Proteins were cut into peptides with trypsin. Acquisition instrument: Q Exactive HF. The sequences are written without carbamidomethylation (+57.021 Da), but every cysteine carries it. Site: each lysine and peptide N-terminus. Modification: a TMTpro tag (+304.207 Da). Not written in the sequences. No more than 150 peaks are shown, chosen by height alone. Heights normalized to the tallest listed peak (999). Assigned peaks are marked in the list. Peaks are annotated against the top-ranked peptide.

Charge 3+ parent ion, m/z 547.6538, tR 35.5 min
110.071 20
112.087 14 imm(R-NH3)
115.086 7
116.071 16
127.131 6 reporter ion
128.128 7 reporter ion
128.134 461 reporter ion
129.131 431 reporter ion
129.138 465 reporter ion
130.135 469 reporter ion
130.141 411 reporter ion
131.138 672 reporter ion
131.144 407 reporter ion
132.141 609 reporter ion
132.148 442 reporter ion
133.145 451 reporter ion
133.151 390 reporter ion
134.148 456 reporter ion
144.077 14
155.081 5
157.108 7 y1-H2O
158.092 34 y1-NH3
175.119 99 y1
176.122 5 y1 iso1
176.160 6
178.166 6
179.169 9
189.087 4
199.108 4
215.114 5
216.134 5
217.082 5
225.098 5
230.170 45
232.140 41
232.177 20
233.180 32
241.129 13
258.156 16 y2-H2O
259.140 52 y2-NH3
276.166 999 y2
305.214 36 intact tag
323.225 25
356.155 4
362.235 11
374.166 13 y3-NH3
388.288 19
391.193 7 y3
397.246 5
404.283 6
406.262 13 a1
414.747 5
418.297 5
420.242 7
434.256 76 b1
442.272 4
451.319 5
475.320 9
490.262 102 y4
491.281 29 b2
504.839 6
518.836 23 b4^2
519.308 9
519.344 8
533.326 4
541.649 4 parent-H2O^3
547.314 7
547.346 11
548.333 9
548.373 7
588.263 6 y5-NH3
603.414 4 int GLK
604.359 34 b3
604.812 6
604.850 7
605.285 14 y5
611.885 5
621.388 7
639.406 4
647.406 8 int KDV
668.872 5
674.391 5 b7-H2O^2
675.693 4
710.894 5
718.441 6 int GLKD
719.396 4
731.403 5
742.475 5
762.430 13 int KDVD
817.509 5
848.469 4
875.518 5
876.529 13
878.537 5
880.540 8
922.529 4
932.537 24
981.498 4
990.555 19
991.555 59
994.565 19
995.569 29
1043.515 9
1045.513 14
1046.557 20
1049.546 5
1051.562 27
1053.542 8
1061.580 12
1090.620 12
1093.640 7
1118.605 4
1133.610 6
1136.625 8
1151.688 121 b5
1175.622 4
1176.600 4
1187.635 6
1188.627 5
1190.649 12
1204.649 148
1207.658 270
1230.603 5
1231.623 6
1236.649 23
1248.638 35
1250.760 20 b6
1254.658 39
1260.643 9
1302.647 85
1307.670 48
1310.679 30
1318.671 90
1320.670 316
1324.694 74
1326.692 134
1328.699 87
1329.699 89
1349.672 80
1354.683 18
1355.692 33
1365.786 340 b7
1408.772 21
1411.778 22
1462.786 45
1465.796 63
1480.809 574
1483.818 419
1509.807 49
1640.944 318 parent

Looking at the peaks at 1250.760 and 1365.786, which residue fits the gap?
gap=115.026; residue=aspartate (D); residue mass=115.027

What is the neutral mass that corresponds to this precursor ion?
Subtract 1.00728 from the m/z and multiply the result by 3: 1639.940 Da.

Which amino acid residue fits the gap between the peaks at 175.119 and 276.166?
Measured gap 101.047 versus residue mass 101.048: a match to threonine (T).

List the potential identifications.
EGLKDVDTR
Conf.: secure, 99%
Close rivals: none

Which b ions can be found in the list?
b1, b2, b3, b4, b5, b6 and b7.

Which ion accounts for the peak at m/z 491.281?
The peak at m/z 491.281 is the ion b2, which here means the first 2 residues (EG), charge 1+.

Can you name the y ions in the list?
y1, y2, y3, y4 and y5.